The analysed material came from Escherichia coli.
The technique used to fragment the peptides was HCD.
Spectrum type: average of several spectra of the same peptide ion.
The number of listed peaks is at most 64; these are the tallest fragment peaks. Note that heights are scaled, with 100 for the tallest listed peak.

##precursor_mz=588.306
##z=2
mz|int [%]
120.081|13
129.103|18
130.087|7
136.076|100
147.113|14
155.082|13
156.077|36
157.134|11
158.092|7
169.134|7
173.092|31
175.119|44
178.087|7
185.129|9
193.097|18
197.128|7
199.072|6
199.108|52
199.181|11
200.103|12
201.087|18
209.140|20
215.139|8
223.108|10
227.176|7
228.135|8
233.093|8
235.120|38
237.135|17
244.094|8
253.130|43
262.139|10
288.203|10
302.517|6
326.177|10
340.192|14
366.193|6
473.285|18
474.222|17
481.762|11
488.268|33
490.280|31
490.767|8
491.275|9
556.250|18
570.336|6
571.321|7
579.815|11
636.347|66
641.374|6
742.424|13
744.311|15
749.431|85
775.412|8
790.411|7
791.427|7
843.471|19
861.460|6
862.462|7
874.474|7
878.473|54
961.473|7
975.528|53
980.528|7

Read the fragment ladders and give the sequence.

The precursor's neutral mass is 1174.597 Da, given m/z 588.306 and charge 2+.

y-ion ladder, read starting at the C-terminus, from H2O plus a proton (19.018):
y1 175.119: +156.101 = R
y2 288.203: +113.084 = L/I
y4 473.285: +185.082 = tentatively A + N, or G + Q, order unknown
y5 636.347: +163.062 = Y
y6 749.431: +113.084 = L/I
y7 878.473: +129.042 = E
y8 975.528: +97.055 = P
Spacing between the final y ion and MH+: 200.08 = tentatively A + E, or C + P, order unknown

Together the steps give <200.08>PELY<185.082>LR, with each open stretch written as its mass. I and L are not distinguished.

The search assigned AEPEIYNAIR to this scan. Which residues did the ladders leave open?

AE accounts for the 200.08 gap (calc. 200.080).
NA accounts for the 185.082 gap (calc. 185.080).
Calculated mass 1174.598 Da; observed 1174.597 Da.

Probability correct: 99%
What each peak is:
imm. Y: 136.08
int AI-28: 157.13
y1-17: 158.09
a2: 173.09
y1: 175.12
int AI: 185.13
b2: 201.09
y2: 288.20
int PEI: 340.19
y4: 473.29
y8^2: 488.27
y5: 636.35
y6: 749.43
y7: 878.47
y8: 975.53